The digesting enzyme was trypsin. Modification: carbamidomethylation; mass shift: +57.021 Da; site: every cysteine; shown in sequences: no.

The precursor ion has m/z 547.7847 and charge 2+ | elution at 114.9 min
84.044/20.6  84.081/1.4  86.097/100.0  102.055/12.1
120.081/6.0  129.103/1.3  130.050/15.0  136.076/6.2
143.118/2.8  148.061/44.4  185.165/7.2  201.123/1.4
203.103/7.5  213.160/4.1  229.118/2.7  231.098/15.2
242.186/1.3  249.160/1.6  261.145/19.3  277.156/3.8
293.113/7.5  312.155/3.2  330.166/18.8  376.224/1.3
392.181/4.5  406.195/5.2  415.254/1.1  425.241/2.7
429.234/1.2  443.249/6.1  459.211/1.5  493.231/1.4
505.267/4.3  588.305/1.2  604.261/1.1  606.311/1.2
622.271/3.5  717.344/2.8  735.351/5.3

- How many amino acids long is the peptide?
  Its length is 9 residues.

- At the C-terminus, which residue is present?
  The residue is glutamate (E).

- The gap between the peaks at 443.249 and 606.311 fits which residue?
  gap=163.062; residue=tyrosine (Y); residue mass=163.063

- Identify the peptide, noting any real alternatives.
  TEVIYEVIE (secure)

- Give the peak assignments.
  imm(E-H2O) 84.044
imm(L/I) 86.097
imm(E) 102.055
y1-H2O 130.050
imm(Y) 136.076
y1 148.061
internal-VI-CO 185.165
internal-EV-CO 201.123
a2 203.103
internal-VI 213.160
internal-EV 229.118
b2 231.098
internal-IY-CO 249.160
y2 261.145
internal-IY 277.156
internal-YE 293.113
b3-H2O 312.155
b3 330.166
internal-VIY 376.224
internal-YEV 392.181
internal-IYE 406.195
a4 415.254
b4-H2O 425.241
b4 443.249
internal-EVIY 505.267
b5-H2O 588.305
b5 606.311
b6-H2O 717.344
b6 735.351

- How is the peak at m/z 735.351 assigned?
  Ion: b6. m/z: 735.351. Corresponds to the first 6 residues (TEVIYE), charge 1+.

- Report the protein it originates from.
  NADPH-flavin oxidoreductase (frxA, Q8VLM6, Helicobacter pylori), residues 211 to 219 (other genes whose proteins hold it: 21).

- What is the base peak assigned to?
  The peak at m/z 86.097 is assigned to imm(L/I), which represents the immonium ion of leucine or isoleucine.